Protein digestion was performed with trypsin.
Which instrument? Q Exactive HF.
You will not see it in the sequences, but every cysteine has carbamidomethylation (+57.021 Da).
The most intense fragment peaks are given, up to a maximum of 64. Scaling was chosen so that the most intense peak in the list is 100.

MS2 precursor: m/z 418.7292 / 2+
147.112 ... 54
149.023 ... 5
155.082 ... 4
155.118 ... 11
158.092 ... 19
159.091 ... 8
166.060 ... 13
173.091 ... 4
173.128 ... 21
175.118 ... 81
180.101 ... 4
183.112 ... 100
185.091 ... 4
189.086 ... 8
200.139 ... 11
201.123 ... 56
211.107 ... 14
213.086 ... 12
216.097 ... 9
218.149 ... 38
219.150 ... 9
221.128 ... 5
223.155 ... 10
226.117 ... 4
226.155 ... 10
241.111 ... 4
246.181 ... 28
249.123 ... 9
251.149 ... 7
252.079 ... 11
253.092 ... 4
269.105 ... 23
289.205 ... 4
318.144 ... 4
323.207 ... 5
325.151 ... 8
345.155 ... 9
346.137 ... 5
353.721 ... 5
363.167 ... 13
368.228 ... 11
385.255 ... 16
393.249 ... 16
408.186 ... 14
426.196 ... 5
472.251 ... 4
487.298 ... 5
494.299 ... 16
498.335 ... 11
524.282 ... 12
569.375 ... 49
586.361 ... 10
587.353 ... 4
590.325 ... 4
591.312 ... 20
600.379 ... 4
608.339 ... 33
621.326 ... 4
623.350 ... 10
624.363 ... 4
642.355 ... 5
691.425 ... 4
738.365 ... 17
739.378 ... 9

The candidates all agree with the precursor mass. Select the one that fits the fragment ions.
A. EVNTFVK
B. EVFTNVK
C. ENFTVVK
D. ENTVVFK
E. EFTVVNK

Option: A; peptide: EVNTFVK.

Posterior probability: 99%
Peaks accounted for:
147.112  y1
246.181  y2
393.249  y3
494.299  y4
608.339  y5
590.325  y5-H2O
591.312  y5-NH3
211.107  b2-H2O
325.151  b3-H2O
426.196  b4-H2O
201.123  a2
345.155  internal-NTF-H2O
363.167  internal-NTF